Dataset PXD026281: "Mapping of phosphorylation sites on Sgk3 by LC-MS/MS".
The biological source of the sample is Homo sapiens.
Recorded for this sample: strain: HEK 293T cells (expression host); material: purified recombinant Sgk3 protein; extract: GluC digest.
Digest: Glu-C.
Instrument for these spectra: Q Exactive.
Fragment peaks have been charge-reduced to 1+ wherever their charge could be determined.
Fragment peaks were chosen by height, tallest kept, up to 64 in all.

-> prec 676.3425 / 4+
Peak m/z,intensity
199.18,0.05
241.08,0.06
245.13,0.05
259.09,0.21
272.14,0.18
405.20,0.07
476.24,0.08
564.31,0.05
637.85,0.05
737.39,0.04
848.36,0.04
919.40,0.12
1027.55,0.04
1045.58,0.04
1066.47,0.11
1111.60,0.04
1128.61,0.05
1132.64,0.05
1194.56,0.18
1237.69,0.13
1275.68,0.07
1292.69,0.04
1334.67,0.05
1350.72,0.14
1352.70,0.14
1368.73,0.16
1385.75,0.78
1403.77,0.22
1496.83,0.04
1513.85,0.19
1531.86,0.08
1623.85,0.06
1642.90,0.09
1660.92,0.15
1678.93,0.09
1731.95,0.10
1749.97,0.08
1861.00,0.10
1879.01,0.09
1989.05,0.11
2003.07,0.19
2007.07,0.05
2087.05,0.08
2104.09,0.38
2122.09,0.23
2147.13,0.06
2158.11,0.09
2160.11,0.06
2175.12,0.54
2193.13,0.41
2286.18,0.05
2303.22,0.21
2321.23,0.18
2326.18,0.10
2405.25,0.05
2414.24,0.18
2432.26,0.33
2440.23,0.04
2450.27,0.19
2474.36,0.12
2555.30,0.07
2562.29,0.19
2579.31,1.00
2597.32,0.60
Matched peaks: 405.20 [y3 +KEE], 476.24 [y4 +A], 848.36 [y7 +EQD], 919.40 [y8 +A], 1066.47 [y9 +F], 1194.56 [y10 +K], 272.14 [b2 +RD], 1045.58 [b8], 2555.30 [b20], 259.09 [y2-H2O], 1027.55 [b8-H2O]
Possible sequences: {"RDRRIYANM[+57.0215]FKKFAEQDAKEE": 0.25, "RDRRIYANMFK[+57.0215]KFAEQDAKEE": 0.10}
These differ only in where the modification sits.
Measured neutral mass: 2701.341 Da